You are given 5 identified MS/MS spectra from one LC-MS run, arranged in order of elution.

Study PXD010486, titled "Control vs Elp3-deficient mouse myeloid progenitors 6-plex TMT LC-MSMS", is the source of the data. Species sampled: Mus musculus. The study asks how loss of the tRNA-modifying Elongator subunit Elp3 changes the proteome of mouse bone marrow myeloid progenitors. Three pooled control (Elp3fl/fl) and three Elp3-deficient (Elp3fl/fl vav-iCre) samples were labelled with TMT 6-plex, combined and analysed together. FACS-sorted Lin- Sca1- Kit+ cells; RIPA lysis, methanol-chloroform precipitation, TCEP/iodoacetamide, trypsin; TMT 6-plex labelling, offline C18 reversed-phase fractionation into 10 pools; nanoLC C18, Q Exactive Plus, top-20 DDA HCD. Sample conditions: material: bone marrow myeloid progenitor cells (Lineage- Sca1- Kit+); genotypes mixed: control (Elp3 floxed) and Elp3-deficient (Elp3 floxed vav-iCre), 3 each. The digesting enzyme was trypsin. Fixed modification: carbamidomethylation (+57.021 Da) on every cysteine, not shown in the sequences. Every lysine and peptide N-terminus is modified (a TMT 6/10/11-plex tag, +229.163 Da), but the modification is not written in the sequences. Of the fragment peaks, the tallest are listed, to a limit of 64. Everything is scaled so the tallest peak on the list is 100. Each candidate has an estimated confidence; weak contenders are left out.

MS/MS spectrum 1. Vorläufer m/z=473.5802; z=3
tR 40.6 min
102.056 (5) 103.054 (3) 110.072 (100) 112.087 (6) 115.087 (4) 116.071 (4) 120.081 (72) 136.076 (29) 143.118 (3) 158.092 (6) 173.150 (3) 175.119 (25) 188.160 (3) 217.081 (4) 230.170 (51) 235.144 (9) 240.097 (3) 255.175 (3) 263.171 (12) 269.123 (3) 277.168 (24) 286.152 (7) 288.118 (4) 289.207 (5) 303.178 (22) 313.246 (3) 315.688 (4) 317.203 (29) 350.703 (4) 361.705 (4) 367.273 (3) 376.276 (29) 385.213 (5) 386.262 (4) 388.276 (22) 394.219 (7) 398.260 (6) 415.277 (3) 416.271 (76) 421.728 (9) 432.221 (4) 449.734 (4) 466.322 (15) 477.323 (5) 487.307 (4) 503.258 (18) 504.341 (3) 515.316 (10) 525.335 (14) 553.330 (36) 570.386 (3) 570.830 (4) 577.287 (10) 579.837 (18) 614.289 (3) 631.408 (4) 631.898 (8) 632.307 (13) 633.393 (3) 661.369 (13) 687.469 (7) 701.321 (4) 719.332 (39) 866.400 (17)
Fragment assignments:
immonium E 102.06
immonium H 110.07
immonium R-NH3 112.09
immonium F 120.08
y1-NH3 158.09
y1 175.12
int. SE 217.08
whole tag 230.17
b3++ 277.17
y2-NH3 286.15
int. SEA 288.12
a1 289.21
y2 303.18
b1 317.20
b4++ 350.70
b5-H2O++ 385.21
a2 388.28
b5++ 394.22
b2-H2O 398.26
b2 416.27
y3 432.22
b6-H2O++ 449.73
y4 503.26
a3 525.34
b3 553.33
y5-H2O 614.29
y6-H2O 701.32
y6 719.33
y7 866.40
Ranked matches:
1. SVHFSEAEQR (99%)
PTMs: only the fixed ones; Formula: C58[13C]4H96N17[15N]O20; Error: +2.5 ppm; Bond coverage: 9 of 9

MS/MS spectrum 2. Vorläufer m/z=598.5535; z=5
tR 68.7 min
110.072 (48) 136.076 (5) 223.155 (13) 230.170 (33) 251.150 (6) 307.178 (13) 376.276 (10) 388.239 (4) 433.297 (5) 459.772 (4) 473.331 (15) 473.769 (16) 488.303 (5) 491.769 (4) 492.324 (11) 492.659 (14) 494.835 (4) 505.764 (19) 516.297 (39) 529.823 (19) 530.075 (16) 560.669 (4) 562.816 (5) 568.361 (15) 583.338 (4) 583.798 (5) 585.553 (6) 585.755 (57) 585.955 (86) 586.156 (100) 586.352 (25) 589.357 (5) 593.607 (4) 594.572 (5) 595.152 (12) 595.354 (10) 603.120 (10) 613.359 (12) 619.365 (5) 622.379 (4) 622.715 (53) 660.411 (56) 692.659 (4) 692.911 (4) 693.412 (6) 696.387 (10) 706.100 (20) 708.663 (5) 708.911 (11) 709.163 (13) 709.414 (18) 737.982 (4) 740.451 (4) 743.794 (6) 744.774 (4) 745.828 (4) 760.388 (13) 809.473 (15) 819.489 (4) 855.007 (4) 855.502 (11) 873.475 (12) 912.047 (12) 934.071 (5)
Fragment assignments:
immonium H 110.07
immonium Y 136.08
whole tag 230.17
y1 376.28
b2 388.24
y2 473.33
a3 488.30
y7+++ 492.32
y7+++ 13C 492.66
y5++ 494.84
b7++ 505.76
b3 516.30
y9+++ 568.36
p-CH4SO^5 585.76
p-CH4SO^5 13C 585.96
p-CH4SO^5 13C2 586.16
p-CH4SO^5 13C3 586.35
p-NH3^5 595.15
p-NH3^5 13C 595.35
b4 613.36
y10+++ 622.72
y11+++ 660.41
b5-CH4SO 696.39
y12+++ 706.10
y7++ 737.98
y13+++ 743.79
b5 760.39
b6-CH4SO 809.47
b6 873.48
Ranked matches:
1. TGQPM(ox)IHIYLDKETGKPK (99%)
PTMs: oxidation on M5; Formula: C124[13C]16H230N28[15N]4O36S; Error: +0.7 ppm; Bond coverage: 12 of 17

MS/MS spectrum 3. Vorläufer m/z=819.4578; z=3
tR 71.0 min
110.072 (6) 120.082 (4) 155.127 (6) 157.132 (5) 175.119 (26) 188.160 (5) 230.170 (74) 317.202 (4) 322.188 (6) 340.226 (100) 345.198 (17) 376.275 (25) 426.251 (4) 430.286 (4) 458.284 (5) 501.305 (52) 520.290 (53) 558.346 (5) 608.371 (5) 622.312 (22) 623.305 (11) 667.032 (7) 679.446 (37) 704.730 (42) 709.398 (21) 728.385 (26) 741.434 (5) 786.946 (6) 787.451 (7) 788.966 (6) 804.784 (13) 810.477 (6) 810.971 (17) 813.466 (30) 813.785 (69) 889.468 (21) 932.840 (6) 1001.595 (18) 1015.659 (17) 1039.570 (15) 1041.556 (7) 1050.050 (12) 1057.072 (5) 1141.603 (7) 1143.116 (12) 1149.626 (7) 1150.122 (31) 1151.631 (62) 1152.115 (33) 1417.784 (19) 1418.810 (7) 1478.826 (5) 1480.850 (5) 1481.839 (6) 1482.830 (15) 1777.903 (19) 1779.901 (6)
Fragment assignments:
immonium F 120.08
whole tag 230.17
a1 317.20
y3++ 340.23
b1 345.20
y1 376.28
y5++ 426.25
a2 430.29
b2 458.28
b5++ 501.31
y7++ 520.29
b7++ 608.37
y14+++ 667.03
y3 679.45
y15+++ 704.73
b9++ 709.40
y11++ 728.39
p-H2O+++ 813.47
p-NH3+++ 813.79
b13++ 889.47
b5 1001.60
y7 1039.57
b9 1417.78
b13 1777.90
Ranked matches:
1. DLAKDITSDTSGDFRK (99%)
PTMs: only the fixed ones; Formula: C98[13C]12H181N24[15N]3O35; Error: -0.5 ppm; Bond coverage: 8 of 15

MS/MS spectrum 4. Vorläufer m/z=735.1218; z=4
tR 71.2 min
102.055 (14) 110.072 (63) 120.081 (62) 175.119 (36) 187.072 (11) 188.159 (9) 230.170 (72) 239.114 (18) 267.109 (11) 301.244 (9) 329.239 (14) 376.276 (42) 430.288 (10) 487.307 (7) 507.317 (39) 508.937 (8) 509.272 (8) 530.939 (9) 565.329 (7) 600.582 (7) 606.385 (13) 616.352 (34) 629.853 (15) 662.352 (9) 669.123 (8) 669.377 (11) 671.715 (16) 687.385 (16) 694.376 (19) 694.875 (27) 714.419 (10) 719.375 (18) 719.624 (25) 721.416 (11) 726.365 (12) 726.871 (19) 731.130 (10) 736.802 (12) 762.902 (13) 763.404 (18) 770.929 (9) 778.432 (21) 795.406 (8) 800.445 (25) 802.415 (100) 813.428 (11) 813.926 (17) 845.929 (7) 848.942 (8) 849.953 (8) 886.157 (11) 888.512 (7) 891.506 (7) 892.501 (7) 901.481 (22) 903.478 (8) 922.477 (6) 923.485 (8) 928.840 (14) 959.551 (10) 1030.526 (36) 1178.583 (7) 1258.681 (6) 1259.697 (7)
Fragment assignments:
immonium E 102.06
immonium H 110.07
immonium F 120.08
y1 175.12
whole tag 230.17
a1 301.24
b1 329.24
b2 430.29
b3 487.31
b4 616.35
b5-H2O 669.38
b5 687.39
y11-CH4SO++ 694.38
y11-CH4SO++ 13C 694.88
y11++ 726.37
y11++ 13C 726.87
b6 802.42
y6-CH4SO 888.51
b7 901.48
y7-CH4SO 959.55
b8 1030.53
Ranked matches:
1. VTGEADVEFATHEEAVAAM(ox)SKDR (90%)
PTMs: oxidation on M19; Formula: C119[13C]8H203N31[15N]2O44S; Error: -0.4 ppm; Bond coverage: 10 of 22

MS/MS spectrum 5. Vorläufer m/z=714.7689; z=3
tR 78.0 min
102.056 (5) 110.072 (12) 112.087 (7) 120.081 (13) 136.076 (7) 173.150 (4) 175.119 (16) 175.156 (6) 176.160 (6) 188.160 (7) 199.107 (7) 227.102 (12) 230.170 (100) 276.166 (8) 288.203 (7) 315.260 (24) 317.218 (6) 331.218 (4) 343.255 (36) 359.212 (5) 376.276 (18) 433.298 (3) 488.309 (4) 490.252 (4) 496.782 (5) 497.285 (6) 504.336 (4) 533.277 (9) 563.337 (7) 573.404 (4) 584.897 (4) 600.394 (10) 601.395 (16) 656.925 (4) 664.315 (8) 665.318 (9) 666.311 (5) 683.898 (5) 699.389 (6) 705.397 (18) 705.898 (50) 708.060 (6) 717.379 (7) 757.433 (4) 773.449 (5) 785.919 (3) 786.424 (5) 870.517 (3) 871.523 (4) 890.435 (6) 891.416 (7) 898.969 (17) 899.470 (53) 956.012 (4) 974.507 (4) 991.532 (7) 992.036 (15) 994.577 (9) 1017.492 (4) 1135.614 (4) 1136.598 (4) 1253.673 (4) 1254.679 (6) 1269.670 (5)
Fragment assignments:
immonium E 102.06
whole tag 230.17
a1 331.22
b1 359.21
y1 376.28
y2 433.30
b2 490.25
y3 504.34
y7++ 584.90
y9++ 656.93
b4 717.38
b6-H2O 899.47
b7 974.51
Ranked matches:
1. EMLNISGPPLKAGK (99%)
PTMs: only the fixed ones; Formula: C88[13C]12H171N20[15N]3O25S; Error: -0.1 ppm; Bond coverage: 8 of 13